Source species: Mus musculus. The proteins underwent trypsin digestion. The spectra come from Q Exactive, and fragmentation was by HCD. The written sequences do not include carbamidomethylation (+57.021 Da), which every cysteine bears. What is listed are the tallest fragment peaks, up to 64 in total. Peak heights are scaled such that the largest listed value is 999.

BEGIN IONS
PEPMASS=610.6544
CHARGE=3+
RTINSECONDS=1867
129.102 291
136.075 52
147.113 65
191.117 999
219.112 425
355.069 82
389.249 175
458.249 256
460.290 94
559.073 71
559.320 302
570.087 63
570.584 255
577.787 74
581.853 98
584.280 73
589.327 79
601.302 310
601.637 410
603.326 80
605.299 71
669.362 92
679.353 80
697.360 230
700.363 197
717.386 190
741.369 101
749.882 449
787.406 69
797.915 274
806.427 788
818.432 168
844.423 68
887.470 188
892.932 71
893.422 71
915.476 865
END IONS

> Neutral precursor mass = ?
1828.941 Da, the result of (m/z minus 1.00728) times 3.

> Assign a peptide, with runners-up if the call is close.
1) AFLDRPSQPTQEAK[+114.0429]K (99%)

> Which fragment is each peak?
129.102 y1-H2O | 147.113 y1 | 191.117 a2 | 219.112 b2 | 389.249 y2 | 458.249 y7^2 | 460.290 y3 | 589.327 y4 | 603.326 b5 | 700.363 y5-NH3 | 717.386 y5 | 741.369 y12-NH3^2 | 749.882 y12^2 | 787.406 b7 | 797.915 y13-NH3^2 | 806.427 y13^2 | 818.432 y6 | 887.470 a8 | 915.476 b8

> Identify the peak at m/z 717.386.
m/z 717.386 is y5: the last 5 residues (QEAKK), charge 1+.

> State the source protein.
Thioredoxin-interacting protein (Txnip, Q8BG60), residues 128 to 142.